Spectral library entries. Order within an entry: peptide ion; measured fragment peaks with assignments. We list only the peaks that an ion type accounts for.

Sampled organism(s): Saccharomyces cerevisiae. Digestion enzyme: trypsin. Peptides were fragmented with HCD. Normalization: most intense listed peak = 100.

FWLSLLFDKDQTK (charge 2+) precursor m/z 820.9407
101.072 = 13 <Q immonium>, 120.081 = 100 <F immonium>, 129.103 = 27 <y1-H2O>, 130.087 = 17 <y1-NH3>, 147.114 = 26 <y1>, 159.093 = 26 <W immonium>
201.125 = 30 <internal LS>, 306.162 = 36 <a2>, 334.157 = 73 <b2>, 619.342 = 35 <y5>, 881.444 = 33 <y7>, 994.537 = 41 <y8>
1194.658 = 36 <y10>, 1307.728 = 34 <y11>
Confidence in the match: 99%

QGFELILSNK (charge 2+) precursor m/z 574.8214
101.071 = 21 <a1>, 102.055 = 25 <E immonium>, 120.081 = 100 <F immonium>, 129.103 = 57 <y1-H2O>, 130.087 = 16 <y1-NH3>, 147.114 = 27 <y1>
158.093 = 8 <a2>, 168.077 = 21 <b2-H2O>, 169.061 = 9 <b2-NH3>, 177.103 = 5 <internal GF-CO>, 186.088 = 17 <b2>, 199.181 = 9 <internal LI-CO>
201.124 = 4 <internal LS>, 202.083 = 3 <internal SN>, 205.099 = 4 <internal GF>, 227.176 = 10 <internal LI>, 244.131 = 11 <y2-NH3>, 249.125 = 5 <internal FE-CO>
261.157 = 32 <y2>, 277.120 = 32 <internal FE>, 315.143 = 4 <b3-H2O>, 316.130 = 22 <b3-NH3>, 330.181 = 5 <y3-H2O>, 331.162 = 8 <y3-NH3>
333.157 = 9 <b3>, 348.189 = 60 <y3>, 356.217 = 3 <internal ELI>, 390.204 = 10 <internal FEL>, 443.263 = 7 <y4-H2O>, 444.190 = 14 <b4-H2O>
445.174 = 42 <b4-NH3>, 447.224 = 8 <internal GFEL>, 461.274 = 62 <y4>, 557.272 = 28 <b5-H2O>, 558.261 = 16 <b5-NH3>, 565.816 = 31 <precursor-H2O²⁺>
670.354 = 28 <b6-H2O>, 687.444 = 37 <y6>, 783.447 = 11 <b7-H2O>, 798.481 = 10 <y7-H2O>, 816.484 = 22 <y7>, 870.474 = 5 <b8-H2O>
963.551 = 14 <y8>, 984.529 = 3 <b9-H2O>, 1020.575 = 10 <y9>
Confidence in the match: 99%